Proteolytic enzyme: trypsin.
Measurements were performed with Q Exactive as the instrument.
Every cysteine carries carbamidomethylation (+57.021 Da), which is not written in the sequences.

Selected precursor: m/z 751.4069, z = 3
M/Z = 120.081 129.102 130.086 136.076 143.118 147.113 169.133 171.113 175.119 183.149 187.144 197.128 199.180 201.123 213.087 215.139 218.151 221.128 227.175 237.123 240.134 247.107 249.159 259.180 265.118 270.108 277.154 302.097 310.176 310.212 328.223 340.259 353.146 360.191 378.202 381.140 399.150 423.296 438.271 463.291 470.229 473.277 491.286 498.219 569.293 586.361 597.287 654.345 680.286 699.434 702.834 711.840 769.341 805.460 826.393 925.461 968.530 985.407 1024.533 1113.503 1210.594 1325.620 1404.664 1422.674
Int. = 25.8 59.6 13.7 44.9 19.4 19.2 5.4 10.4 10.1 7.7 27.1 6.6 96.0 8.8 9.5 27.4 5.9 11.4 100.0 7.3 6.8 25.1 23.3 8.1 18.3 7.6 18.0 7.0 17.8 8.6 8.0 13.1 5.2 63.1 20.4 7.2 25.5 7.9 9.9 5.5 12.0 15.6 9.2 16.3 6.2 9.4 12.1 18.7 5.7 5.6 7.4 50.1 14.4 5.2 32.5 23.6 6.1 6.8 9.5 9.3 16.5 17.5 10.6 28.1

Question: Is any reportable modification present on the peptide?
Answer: Nope.

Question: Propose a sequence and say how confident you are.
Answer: LLIYTILPDGEVVGDSEKYK (prob. 0.99)

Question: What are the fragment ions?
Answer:
* 227.175 = b_2
* 199.180 = a_2
* 360.191 = IYT-H2O internal
* 129.102 = y_1-H2O
* 711.840 = y_13(2+)
* 136.076 = Y immonium
* 826.393 = y_7
* 1422.674 = y_13
* 215.139 = TI internal
* 187.144 = TI-CO internal
* 399.150 = PDGE internal
* 247.107 = YT-H2O internal
* 925.461 = y_8
* 249.159 = IY-CO internal
* 378.202 = IYT internal
* 147.113 = y_1
* 654.345 = y_5
* 265.118 = YT internal
* 277.154 = IY internal
* 310.176 = y_2
* 1325.620 = y_12
* 1210.594 = y_11
* 498.219 = PDGEV internal
* 130.086 = y_1-NH3
* 340.259 = b_3
* 597.287 = y_11-NH3(2+)
* 1404.664 = y_13-H2O
* 438.271 = y_3
* 213.087 = PD internal
* 1024.533 = y_9
* 586.361 = b_5-H2O
* 491.286 = LIYT internal
* 310.212 = TIL-H2O internal
* 328.223 = TIL internal
* 270.108 = PDG internal
* 702.834 = y_13-H2O(2+)
* 237.123 = YT-CO internal
* 302.097 = DGE internal
* 197.128 = TI-H2O internal

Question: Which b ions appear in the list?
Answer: b2 and b3.

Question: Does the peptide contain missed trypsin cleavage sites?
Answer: Yes: after K18 (1 in all).